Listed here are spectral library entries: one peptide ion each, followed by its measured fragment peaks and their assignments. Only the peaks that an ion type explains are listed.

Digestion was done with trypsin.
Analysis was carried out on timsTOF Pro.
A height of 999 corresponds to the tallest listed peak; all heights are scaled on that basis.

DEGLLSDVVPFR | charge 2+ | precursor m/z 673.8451
302.095,"340" (b3)
415.177,"382" (b4)
419.236,"370" (y3)
518.301,"237" (y4)
615.302,"98" (b6)
712.316,"94" (b7-H2O)
732.407,"194" (y6)
819.429,"916" (y7)
932.509,"999" (y8)
Match confidence: very strong, 99%

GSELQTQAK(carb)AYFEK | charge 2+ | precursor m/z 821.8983
274.098,"641" (b3)
369.178,"150" (b4-H2O)
387.181,"316" (b4)
423.223,"177" (y3)
515.239,"498" (b5)
586.281,"819" (y4)
598.272,"167" (b6-H2O)
610.791,"220" (b11²⁺)
616.286,"283" (b6)
620.305,"293" (y10-NH3²⁺)
657.318,"866" (y5)
685.346,"152" (y11²⁺)
744.345,"427" (b7)
811.382,"168" (y6-NH3)
813.392,"409" (parent-NH3²⁺)
815.379,"220" (b8)
828.426,"271" (y6)
899.455,"999" (y7)
1027.506,"152" (y8)
1128.561,"921" (y9)
1239.603,"212" (y10-NH3)
1256.614,"380" (y10)
1257.620,"386" (y10 13C)
Match confidence: strong, 90%

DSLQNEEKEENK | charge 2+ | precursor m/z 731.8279
261.151,"162" (y2)
298.133,"253" (b3-H2O)
390.195,"205" (y3)
444.202,"122" (b4)
501.223,"348" (y4-H2O)
516.224,"131" (EEKE internal)
519.234,"406" (y4)
558.243,"148" (b5)
565.252,"187" (y9-H2O²⁺)
565.745,"436" (y9-NH3²⁺)
574.259,"302" (y9²⁺)
630.804,"459" (y10²⁺)
631.303,"460" (y10²⁺ 13C)
647.326,"442" (y5)
658.771,"129" (b11²⁺)
670.260,"136" (b6-NH3)
674.313,"500" (y11²⁺)
687.286,"411" (b6)
722.826,"469" (parent-H2O²⁺)
723.316,"999" (parent-NH3²⁺)
758.350,"179" (y6-H2O)
776.366,"684" (y6)
887.414,"186" (y7-H2O)
888.393,"126" (y7-NH3)
905.414,"500" (y7)
1002.425,"242" (y8-NH3)
1019.453,"998" (y8)
1130.484,"761" (y9-NH3)
1147.514,"434" (y9)
1185.478,"135" (b10-NH3)
1202.505,"291" (b10)
Match confidence: very strong, 99%